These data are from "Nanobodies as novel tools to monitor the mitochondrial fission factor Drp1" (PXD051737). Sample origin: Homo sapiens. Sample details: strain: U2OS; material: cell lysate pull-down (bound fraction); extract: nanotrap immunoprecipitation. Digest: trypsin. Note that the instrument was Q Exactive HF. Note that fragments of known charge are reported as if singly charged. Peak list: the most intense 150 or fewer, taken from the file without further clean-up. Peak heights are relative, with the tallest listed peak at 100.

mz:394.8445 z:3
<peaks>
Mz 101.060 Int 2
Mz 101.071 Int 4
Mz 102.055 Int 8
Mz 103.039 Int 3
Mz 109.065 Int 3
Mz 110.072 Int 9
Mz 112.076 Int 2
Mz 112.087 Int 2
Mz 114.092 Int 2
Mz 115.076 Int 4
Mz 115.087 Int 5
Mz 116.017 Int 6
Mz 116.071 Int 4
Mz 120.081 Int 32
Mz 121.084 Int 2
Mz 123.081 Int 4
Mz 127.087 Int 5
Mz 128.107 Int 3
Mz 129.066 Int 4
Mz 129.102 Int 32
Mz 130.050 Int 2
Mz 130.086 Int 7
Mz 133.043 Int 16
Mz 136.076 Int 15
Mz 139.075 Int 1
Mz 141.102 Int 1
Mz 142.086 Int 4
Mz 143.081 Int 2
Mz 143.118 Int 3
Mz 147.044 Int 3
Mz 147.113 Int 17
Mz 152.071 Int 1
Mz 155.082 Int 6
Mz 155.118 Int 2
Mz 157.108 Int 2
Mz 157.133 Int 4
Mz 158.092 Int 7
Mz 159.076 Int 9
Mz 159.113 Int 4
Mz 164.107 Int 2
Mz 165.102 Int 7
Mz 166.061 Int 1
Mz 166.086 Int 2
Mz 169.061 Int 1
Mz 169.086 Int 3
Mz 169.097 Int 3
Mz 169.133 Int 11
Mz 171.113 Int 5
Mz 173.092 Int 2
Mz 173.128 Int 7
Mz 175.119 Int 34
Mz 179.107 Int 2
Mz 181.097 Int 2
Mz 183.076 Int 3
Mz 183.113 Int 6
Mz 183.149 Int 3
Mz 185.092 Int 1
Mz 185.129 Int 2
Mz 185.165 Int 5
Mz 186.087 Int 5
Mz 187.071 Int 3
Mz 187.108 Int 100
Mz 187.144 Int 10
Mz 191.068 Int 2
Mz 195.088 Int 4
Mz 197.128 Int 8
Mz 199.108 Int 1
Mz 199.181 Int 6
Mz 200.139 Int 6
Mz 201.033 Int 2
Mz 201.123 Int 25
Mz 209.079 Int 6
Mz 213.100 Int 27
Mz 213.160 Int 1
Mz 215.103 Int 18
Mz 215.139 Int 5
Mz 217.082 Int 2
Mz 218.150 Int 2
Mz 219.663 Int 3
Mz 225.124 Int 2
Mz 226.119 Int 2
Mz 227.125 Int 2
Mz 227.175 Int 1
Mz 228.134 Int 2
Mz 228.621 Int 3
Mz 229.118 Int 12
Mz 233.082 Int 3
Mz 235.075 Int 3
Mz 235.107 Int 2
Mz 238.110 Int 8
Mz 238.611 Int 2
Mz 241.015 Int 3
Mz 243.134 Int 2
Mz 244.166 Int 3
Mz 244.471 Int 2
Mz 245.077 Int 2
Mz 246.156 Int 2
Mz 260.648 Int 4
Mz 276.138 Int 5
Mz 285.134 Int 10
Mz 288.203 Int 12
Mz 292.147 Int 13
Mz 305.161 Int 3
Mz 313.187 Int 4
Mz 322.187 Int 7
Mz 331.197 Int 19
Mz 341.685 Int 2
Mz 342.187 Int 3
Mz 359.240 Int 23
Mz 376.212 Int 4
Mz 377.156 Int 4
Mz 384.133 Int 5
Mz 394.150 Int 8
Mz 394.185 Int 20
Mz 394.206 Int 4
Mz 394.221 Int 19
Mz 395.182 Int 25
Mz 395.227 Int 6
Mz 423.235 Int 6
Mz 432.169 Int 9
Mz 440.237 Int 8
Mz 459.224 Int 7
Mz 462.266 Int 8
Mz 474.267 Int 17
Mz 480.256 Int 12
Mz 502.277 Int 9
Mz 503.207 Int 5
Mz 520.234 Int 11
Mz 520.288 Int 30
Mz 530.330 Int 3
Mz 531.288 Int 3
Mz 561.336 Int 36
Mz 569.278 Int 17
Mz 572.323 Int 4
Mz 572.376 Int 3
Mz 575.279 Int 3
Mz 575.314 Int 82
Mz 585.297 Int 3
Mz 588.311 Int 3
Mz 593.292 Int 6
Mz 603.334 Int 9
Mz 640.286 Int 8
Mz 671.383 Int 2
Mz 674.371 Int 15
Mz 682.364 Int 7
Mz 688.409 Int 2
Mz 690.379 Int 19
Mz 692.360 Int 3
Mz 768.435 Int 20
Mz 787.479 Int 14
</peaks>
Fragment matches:
- y1, 175.119
- immonium F, 120.081
- y4, 520.288
- immonium C(cam), 133.043
- b2, 285.134
- y4-H2O, 502.277
- b3, 432.169
- immonium H, 110.072
- y2, 322.187
- y1-NH3, 158.092
- y3, 423.235
- b4, 503.207
- y4++, 260.648
- y2-NH3, 305.161
- immonium R-NH3, 112.087
- y1-H2O, 157.108
- immonium F isotope, 121.084
ID: FHM[Oxidation]AC[Carbamidomethyl]PTFR
Confidence: high
Modifications: oxidation on M3 and carbamidomethylation on C5 | Formula: C52H75N15O13S2 | Theoretical neutral mass: 1181.5110 Da | Intensity explained: 15% | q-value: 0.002 | Protein match: F-box only protein 3 (FBXO3, Q9UK99) | Residues: 399-407 | Species: Homo sapiens